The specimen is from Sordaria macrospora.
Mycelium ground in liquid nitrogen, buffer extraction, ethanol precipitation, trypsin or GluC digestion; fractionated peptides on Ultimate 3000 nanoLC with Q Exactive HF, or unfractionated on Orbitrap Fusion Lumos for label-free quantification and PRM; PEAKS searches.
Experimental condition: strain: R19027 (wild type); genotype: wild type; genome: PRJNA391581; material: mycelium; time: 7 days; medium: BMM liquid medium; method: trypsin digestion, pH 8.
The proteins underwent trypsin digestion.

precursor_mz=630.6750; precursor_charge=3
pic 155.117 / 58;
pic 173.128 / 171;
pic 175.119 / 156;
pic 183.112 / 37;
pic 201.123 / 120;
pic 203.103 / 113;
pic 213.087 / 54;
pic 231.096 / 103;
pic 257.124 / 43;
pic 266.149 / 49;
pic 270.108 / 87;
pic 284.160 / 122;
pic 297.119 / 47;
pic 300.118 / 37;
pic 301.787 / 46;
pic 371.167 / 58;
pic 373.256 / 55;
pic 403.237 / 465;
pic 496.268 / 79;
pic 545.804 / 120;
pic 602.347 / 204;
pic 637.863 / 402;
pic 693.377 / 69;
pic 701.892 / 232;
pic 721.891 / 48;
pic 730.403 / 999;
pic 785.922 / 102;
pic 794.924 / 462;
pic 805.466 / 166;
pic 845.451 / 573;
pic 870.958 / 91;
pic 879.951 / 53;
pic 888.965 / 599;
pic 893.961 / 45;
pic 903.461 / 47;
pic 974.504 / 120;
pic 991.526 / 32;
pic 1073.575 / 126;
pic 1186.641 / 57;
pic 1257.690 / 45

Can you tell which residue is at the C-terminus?
R, that is, arginine.

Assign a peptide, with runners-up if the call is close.
LSTEGQALVADFREVVR
Probability correct: 99%
Other possibilities: none

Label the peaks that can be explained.
173.128 a2 | 175.119 y1 | 183.112 b2-H2O | 201.123 b2 | 203.103 int. TE-CO | 213.087 int. TE-H2O | 231.096 int. TE | 257.124 int. GQA | 284.160 b3-H2O | 373.256 y3 | 403.237 y6++ | 496.268 y8++ | 545.804 y9++ | 602.347 y10++ | 637.863 y11++ | 693.377 y12-NH3++ | 701.892 y12++ | 721.891 y13-NH3++ | 730.403 y13++ | 785.922 y14-H2O++ | 794.924 y14++ | 805.466 y6 | 845.451 y15++ | 879.951 y16-H2O++ | 888.965 y16++ | 903.461 y7-NH3 | 974.504 y8-NH3 | 991.526 y8 | 1073.575 y9-NH3 | 1257.690 y11-NH3

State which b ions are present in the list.
b2.

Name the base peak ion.
m/z 730.403: y13++, the last 13 residues (GQALVADFREVVR), charge 2+.